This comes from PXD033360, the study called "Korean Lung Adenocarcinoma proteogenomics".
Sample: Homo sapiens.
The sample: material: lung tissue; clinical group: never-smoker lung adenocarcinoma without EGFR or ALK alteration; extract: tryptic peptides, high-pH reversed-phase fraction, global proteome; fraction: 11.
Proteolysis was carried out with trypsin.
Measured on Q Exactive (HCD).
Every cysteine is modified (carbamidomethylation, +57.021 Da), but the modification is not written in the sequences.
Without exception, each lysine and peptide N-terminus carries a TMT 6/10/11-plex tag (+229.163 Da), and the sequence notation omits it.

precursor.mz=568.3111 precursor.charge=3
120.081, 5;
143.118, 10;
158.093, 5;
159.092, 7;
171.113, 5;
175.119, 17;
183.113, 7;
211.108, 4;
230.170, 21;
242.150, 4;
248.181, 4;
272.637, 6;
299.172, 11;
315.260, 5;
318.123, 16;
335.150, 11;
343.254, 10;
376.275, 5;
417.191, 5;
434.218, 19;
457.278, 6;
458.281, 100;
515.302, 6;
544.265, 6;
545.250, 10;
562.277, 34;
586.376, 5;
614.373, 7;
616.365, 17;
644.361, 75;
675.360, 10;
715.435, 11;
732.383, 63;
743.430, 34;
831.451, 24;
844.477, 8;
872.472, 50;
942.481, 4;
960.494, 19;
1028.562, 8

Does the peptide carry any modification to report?
Modifications to report: none.

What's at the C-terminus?
The residue is arginine (R).

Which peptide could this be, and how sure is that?
LDWVEVGLQVCR (very strong)

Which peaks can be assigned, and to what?
175.119 y1, 335.150 y2, 434.218 y3, 562.277 y4, 675.360 y5, 732.383 y6, 831.451 y7, 960.494 y8, 343.254 b1, 458.281 b2, 644.361 b3, 743.430 b4, 872.472 b5, 1028.562 b7, 158.093 y1-17, 318.123 y2-17, 417.191 y3-17, 544.265 y4-18, 545.250 y4-17, 942.481 y8-18, 315.260 a1, 616.365 a3, 715.435 a4, 844.477 a5, 143.118 internal GL-28, 171.113 internal GL, 242.150 internal LQ, 299.172 internal GLQ, 159.092 imm. W, 230.170 intact tag